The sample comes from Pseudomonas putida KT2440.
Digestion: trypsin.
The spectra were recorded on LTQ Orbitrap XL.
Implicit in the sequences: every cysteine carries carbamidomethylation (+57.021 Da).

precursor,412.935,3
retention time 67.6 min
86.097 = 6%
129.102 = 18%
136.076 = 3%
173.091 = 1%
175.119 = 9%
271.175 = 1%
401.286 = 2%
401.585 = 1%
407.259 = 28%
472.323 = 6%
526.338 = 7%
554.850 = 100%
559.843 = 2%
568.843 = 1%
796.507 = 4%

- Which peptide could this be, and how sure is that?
  KGVRPQVAILR
Confidence in the match: 99%

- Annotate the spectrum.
  86.097 → immonium L/I
175.119 → y1
271.175 → y2-NH3
401.286 → y3
407.259 → prec-NH3 3+
472.323 → y4
526.338 → y9 2+
554.850 → y10 2+
796.507 → y7

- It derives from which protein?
  Phosphoribosylformylglycinamidine synthase (purL, Q88P16), residues 1040 to 1050.

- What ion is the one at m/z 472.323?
  At m/z 472.323: y4, corresponding to the last 4 residues (AILR), charge 1+.

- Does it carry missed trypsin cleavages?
  Missed after K1; count 1.